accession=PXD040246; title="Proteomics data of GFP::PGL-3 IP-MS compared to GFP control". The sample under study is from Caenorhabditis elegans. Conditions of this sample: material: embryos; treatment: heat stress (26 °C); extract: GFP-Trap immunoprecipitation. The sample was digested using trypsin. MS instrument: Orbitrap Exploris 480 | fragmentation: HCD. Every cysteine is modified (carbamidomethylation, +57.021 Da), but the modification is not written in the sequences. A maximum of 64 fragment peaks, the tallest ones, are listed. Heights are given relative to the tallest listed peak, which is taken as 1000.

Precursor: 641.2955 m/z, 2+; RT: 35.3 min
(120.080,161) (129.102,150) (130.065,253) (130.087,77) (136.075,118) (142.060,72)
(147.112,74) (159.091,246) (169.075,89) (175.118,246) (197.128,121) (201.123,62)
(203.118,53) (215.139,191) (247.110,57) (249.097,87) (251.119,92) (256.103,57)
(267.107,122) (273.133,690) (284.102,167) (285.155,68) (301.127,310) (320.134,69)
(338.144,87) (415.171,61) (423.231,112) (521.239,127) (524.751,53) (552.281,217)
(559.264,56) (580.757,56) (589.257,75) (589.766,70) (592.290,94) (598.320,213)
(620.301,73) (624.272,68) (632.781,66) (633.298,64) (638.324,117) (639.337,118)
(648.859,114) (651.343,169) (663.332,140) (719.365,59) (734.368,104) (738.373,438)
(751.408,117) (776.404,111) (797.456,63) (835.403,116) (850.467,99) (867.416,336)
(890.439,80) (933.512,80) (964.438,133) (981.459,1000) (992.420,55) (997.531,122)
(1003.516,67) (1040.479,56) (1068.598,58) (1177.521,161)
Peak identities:
175.118  y1
423.231  y3
651.343  y5
738.373  y6
867.416  y7
981.459  y8
301.127  b2
415.171  b3
964.438  y8-NH3
284.102  b2-NH3
273.133  a2
632.781  precursor-NH3++
120.080  F immonium
159.091  W immonium
Sequence: NWNESVETFR (prob. 0.99)
Chemical formula: C56H80N16O19 | Theoretical neutral mass: 1280.5786 Da | Matched intensity: 46% | From protein: Prostaglandin E synthase 2 (pges-2, Q21925) | Taxon: Caenorhabditis elegans | Neutral mass: 1280.576 Da